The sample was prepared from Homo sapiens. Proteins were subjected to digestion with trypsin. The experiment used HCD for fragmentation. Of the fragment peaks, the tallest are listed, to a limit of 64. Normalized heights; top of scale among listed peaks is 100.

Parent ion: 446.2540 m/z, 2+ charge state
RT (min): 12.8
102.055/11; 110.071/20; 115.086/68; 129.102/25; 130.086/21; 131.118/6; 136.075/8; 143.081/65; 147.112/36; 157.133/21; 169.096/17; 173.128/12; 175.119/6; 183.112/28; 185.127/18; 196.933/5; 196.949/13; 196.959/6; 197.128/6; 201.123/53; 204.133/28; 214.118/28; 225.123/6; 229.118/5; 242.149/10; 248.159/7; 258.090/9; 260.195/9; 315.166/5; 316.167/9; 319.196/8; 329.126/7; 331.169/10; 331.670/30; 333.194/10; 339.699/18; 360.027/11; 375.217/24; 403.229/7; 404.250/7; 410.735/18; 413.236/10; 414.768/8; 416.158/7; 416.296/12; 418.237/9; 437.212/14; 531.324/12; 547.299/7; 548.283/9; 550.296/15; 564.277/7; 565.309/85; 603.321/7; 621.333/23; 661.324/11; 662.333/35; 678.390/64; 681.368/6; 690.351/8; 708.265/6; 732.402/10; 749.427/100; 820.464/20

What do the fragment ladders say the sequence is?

Converting the precursor at m/z 446.2540 (2+) to neutral mass gives 890.493 Da.

The y ladder begins at 19.018 (water plus a proton) and is read from the C-terminus:
y1 147.112: +128.094 = K
y3 418.237: +271.125 = a gap consistent with D + R
y4 565.309: +147.072 = F
y5 678.390: +113.081 = L/I
y6 749.427: +71.037 = A
y7 820.464: +71.037 = A
Spacing between the final y ion and MH+: 71.04 = A

The b ions, taken from the N-terminus, build up from a proton (1.007):
b2 143.081: +142.074 = perhaps A + A
b3 214.118: +71.037 = A

Putting the steps together: AAALF[271.125]K. This is not a full sequence. Read L as L or I.

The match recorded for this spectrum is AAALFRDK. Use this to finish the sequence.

271.125 Da is RD, whose residues add up to 271.128.
The whole peptide comes to 890.497 Da, against 890.493 measured.

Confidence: very high
Fragment matches: a2 115.086; y1-H2O 129.102; y1-NH3 130.086; b2 143.081; y1 147.112; internal AL-CO 157.133; internal AL 185.127; b3 214.118; y5 2+ 339.699; y6 2+ 375.217; internal AALF 403.229; y7 2+ 410.735; y3 418.237; y4-H2O 547.299; y4-NH3 548.283; y4 565.309; y5 678.390; y6-NH3 732.402; y6 749.427; y7 820.464